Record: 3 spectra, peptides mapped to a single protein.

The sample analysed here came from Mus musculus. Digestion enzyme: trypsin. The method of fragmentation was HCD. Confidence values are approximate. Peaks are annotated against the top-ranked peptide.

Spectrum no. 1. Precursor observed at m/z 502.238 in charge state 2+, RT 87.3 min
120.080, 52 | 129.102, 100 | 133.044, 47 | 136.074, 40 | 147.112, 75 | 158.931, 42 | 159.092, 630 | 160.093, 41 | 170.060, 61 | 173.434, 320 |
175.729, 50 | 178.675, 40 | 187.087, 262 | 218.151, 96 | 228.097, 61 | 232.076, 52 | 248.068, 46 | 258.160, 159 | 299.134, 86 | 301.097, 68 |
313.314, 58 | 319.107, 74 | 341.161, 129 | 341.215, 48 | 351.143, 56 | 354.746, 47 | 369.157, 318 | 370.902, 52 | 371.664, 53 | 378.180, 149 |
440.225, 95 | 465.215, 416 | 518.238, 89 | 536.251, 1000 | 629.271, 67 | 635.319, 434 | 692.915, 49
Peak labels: y1-H2O (129.102); C(cam) immonium (133.044); y1 (147.112); W immonium (159.092); W immonium iso1 (160.093); y2 (218.151); int(C(cam)A) (232.076); int(SC(cam)) (248.068); int(ASC(cam)-H2O) (301.097); int(ASC(cam)) (319.107); a3 (341.161); b3-H2O (351.143); b3 (369.157); y3 (378.180); y4 (465.215); y5-H2O (518.238); y5 (536.251); y6 (635.319)
Likeliest peptide: (pyro)-QAWVASC(cam)AK
Certainty: 99%

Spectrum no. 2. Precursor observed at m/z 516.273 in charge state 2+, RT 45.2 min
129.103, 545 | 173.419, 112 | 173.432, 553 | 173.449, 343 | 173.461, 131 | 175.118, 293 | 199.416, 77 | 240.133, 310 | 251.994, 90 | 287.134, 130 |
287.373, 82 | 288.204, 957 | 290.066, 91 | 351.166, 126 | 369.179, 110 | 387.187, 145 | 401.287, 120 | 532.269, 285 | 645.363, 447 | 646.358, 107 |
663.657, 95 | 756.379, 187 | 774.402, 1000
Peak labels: y1 (175.118); b2-H2O (240.133); y2 (288.204); b3-H2O (369.179); b3 (387.187); y4 (532.269); y5 (645.363); y6-H2O (756.379); y6 (774.402)
Likeliest peptide: EKELEDLR
Certainty: 99%

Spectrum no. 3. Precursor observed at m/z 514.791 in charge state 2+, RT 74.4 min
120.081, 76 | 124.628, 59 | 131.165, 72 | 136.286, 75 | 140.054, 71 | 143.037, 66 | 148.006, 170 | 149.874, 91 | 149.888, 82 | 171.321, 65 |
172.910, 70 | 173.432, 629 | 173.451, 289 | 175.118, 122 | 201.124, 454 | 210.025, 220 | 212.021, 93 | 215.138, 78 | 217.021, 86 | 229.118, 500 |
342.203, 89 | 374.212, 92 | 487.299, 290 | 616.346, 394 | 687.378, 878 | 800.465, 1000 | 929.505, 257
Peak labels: y1 (175.118); a2 (201.124); b2 (229.118); b3 (342.203); y3 (374.212); y4 (487.299); y5 (616.346); y6 (687.378); y7 (800.465); y8 (929.505)
Likeliest peptide: VELAELQAR
Certainty: 99%

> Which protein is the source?
Centrosomal protein of 131 kDa (Cep131, Q62036).

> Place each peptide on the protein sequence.
QAWVASCAK (844-852), EKELEDLR (953-960), VELAELQAR (997-1005).

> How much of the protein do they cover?
The sequence coverage is 26 of 1060 residues, equal to 2%.